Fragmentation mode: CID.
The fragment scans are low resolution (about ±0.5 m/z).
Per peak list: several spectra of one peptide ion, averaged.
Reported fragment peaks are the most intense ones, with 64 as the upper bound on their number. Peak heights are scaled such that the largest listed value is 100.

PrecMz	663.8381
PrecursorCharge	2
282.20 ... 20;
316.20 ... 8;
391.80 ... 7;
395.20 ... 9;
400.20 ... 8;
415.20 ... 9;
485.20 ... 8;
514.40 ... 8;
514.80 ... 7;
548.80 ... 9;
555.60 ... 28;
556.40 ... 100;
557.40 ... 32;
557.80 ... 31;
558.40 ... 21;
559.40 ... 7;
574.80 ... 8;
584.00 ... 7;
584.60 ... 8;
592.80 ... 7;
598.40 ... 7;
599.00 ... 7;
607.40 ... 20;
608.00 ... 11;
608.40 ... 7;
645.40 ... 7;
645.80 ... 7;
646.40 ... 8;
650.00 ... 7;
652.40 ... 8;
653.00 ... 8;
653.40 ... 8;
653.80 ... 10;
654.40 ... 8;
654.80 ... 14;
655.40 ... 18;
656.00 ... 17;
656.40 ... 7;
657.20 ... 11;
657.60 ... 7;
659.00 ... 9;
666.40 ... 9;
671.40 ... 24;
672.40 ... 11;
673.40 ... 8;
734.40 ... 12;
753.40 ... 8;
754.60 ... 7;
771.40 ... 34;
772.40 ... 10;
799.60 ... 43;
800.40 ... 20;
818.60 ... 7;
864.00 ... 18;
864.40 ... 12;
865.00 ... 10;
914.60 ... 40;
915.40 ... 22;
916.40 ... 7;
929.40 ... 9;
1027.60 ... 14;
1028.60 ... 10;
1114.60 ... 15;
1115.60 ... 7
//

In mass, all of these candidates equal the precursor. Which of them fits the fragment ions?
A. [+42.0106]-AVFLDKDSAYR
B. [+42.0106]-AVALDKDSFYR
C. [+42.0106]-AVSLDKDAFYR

C, sequence [+42.0106]-AVSLDKDAFYR. Compare the matched b and y ions: 3 for A, 4 for B and 12 for C.

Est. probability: 0.99
Fragment ions: y3+ = 485.20 | y4+ = 556.40 | y5+ = 671.40 | y6+ = 799.60 | y6++ = 400.20 | y7+ = 914.60 | y8+ = 1027.60 | y8++ = 514.40 | y9+ = 1114.60 | y9++ = 557.80 | y10++ = 607.40 | b7+ = 771.40 | y5-H2O+ = 653.40 | b3-H2O+ = 282.20 | b4-H2O+ = 395.20 | b7-H2O+ = 753.40 | prec-H2O++ = 654.80 | y4+ isotope = 557.40 | y5+ isotope = 672.40 | b7+ isotope = 772.40 | y6+ isotope = 800.40 | y7+ isotope = 915.40 | y8+ isotope = 1028.60 | y9+ isotope = 1115.60